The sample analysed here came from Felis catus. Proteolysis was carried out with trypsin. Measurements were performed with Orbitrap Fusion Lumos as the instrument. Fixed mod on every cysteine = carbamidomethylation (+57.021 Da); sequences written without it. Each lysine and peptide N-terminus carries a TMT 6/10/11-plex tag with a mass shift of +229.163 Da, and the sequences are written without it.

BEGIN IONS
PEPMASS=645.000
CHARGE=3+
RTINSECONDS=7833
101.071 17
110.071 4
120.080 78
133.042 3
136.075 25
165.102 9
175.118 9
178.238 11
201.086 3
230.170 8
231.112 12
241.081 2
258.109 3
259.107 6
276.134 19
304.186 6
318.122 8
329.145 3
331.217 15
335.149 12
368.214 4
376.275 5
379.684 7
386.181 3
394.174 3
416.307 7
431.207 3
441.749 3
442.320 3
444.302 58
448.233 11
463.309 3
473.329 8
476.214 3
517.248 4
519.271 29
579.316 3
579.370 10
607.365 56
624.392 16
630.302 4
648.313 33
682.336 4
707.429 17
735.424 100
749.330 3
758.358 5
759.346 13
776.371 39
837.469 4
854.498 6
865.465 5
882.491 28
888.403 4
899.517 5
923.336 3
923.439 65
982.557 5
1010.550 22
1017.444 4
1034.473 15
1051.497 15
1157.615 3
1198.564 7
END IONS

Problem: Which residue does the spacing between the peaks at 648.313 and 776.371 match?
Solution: Observed 128.058, residue mass 128.059, matched to glutamine (Q).

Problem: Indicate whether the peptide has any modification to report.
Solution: No, nothing to report.

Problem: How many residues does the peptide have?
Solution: Its length is 13 residues.

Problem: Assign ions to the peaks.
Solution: 175.118 (y(1)), 335.149 (y(2)), 448.233 (y(3)), 519.271 (y(4)), 648.313 (y(5)), 776.371 (y(6)), 923.439 (y(7)), 1051.497 (y(8)), 1198.564 (y(9)), 331.217 (b(1)), 444.302 (b(2)), 607.365 (b(3)), 735.424 (b(4)), 882.491 (b(5)), 1010.550 (b(6)), 1157.615 (b(7)), 318.122 (y(2)-NH3), 431.207 (y(3)-NH3), 630.302 (y(5)-H2O), 758.358 (y(6)-H2O), 759.346 (y(6)-NH3), 379.684 (y(6)-H2O²⁺), 1034.473 (y(8)-NH3), 517.248 (y(8)-H2O²⁺), 865.465 (b(5)-NH3), 416.307 (a(2)), 579.370 (a(3)), 707.429 (a(4)), 854.498 (a(5)), 982.557 (a(6)), 201.086 (int. EA), 258.109 (int. QE), 276.134 (int. QF), 329.145 (int. QEA), 476.214 (int. FQEA), 101.071 (imm Q), 120.080 (imm F), 133.042 (imm C(cam)), 136.075 (imm Y), 230.170 (whole tag)

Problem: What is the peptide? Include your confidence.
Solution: TIYQFQFQEALCR (0.99)